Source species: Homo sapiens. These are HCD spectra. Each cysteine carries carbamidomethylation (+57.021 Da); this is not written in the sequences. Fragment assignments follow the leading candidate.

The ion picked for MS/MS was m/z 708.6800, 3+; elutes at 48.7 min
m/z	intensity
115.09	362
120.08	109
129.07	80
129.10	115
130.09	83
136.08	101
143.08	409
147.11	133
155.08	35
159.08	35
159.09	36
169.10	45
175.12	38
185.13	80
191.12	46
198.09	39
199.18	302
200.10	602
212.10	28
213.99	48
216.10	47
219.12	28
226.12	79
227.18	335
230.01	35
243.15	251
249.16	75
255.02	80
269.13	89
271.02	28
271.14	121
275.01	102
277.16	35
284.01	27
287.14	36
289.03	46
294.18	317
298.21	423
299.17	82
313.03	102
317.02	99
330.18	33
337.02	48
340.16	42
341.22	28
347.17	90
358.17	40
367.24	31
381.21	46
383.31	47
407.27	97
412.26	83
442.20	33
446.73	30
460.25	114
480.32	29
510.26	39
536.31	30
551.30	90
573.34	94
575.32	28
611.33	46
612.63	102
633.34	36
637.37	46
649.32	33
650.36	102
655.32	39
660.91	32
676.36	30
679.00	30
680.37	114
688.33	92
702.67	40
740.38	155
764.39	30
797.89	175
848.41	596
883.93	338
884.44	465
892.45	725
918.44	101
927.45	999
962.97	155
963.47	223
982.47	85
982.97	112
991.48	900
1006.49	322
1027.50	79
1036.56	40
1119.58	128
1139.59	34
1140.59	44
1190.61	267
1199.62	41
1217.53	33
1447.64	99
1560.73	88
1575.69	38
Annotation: y1+ (147.11) | y2+ (294.18) | y3+ (407.27) | y5+ (637.37) | y10++ (611.33) | y12++ (740.38) | y13++ (797.89) | y14++ (848.41) | y15++ (883.93) | y16++ (927.45) | y17++ (962.97) | y18++ (991.48) | b2+ (143.08) | b3+ (200.10) | b4+ (271.14) | b5+ (358.17) | y1-H2O+ (129.10) | y1-NH3+ (130.09) | y2-NH3+ (277.16) | y16-H2O++ (918.44) | y18-H2O++ (982.47) | y18-NH3++ (982.97) | b5-H2O+ (340.16) | a2+ (115.09) | a4+ (243.15) | a5+ (330.18) | prec-H2O+++ (702.67) | int AG (129.07) | int AS (159.08) | int GAS-H2O (198.09) | int GAS (216.10) | int AGAS (287.14) | imm. F (120.08) | y15++ 13C (884.44) | y17++ 13C (963.47)
Peptide matches:
#1 AAGASATDEEARDELTEIFK (firm, 99%)
Calculated monoisotopic mass: 2123.0019 Da | Intensity explained: 56% | Taxon: Homo sapiens | Observed mass: 2123.018 Da | Order not fixed by the main ion series: A11-L15, T16-E17